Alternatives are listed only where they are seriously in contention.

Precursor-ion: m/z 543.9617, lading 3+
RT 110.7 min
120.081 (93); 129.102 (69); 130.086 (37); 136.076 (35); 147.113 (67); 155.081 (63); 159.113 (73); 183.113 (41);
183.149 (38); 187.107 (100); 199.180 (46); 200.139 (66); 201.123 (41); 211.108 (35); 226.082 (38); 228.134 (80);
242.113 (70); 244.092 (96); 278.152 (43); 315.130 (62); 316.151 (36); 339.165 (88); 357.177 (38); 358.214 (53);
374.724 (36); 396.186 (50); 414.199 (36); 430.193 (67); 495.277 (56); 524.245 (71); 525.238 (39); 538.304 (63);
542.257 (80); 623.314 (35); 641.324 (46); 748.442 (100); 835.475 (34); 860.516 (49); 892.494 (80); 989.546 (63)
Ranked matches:
* QVQGEVPGSPIFIMK (confidence 99%)
Elemental formula: C74H120N18O21S
Calculated monoisotopic mass: 1628.8596 Da
Precursor mass error: +2.2 ppm
Intensity explained: 68%
Backbone bonds with an ion: 9 of 14
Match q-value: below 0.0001
Neutral mass: 1628.863 Da
Stretches of unproven order: Q1-V2, Q3-E5, P10-I11, F12-I13
Labelled peaks: 120.081 = Imm-F, 129.102 = y1-H2O, 130.086 = y1-NH3, 147.113 = y1, 155.081 = internal PG, 200.139 = a2, 211.108 = b2-NH3, 228.134 = b2, 242.113 = internal PGS, 278.152 = y2, 315.130 = internal QGE, 339.165 = b3-NH3, 358.214 = internal PIF, 374.724 = y6++, 396.186 = b4-NH3, 414.199 = internal VQGE, 495.277 = y9++, 524.245 = b5-H2O, 538.304 = y4, 542.257 = b5, 623.314 = b6-H2O, 641.324 = b6, 748.442 = y6, 835.475 = y7, 892.494 = y8, 989.546 = y9

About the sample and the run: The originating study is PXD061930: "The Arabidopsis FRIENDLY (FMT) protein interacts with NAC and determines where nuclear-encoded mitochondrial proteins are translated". Sampled organism(s): Arabidopsis thaliana. Sample details: material: seedlings; time: 8 days growth, 6 h biotin labelling; medium: liquid medium; extract: streptavidin-purified biotinylated proteins, on-bead trypsin digest. The digest was prepared with trypsin. Mass spectrometer used: Q Exactive Plus.